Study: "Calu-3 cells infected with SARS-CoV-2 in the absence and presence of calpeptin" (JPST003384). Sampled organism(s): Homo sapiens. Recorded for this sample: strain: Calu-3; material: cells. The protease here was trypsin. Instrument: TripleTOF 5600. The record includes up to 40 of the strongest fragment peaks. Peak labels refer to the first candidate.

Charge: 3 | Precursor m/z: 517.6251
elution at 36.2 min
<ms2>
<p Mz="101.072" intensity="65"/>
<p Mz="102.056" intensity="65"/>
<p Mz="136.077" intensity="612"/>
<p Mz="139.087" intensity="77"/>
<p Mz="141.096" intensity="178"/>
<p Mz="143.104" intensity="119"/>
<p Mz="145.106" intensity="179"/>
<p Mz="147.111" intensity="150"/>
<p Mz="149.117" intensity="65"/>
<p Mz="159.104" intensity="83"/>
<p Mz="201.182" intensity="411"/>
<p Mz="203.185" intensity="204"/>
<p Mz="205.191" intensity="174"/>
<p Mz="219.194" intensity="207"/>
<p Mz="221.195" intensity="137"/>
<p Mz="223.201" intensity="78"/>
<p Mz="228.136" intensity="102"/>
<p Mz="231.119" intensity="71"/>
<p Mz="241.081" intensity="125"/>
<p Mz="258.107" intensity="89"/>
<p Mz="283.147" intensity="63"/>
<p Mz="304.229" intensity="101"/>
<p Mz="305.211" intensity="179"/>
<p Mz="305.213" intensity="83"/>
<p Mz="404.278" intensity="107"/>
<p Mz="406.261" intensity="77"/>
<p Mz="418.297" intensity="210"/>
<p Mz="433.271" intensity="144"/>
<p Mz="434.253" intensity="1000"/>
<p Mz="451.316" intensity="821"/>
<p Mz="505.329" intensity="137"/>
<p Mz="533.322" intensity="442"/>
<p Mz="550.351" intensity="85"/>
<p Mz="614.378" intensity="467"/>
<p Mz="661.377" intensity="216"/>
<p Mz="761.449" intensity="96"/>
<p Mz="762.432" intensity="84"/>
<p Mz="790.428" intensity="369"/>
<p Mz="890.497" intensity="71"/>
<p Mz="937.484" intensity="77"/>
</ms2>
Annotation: {"451.316": "y1 +K[+304.2054]", "614.378": "y2 +Y", "761.449": "y3 +F", "890.497": "y4 +E", "434.253": "b1 +[+304.2054]-E", "533.322": "b2 +V", "661.377": "b3 +Q", "790.428": "b4 +E", "937.484": "b5 +F", "406.261": "a1", "505.329": "a2", "762.432": "a4", "258.107": "int(QE)", "101.072": "imm. Q", "136.077": "imm. Y", "305.211": "tag ion"}
Peptide: [+304.2054]-EVQEFYK[+304.2054]
Confidence: 99%
Competing matches: none found
Modifications: an iTRAQ 8-plex tag on the N-terminus and an iTRAQ 8-plex tag on K7; Precursor error: -4.3 ppm; Matched intensity: 60%; Source protein: CD9 antigen (CD9, P21926); Species: Homo sapiens; Precursor neutral mass: 1549.853 Da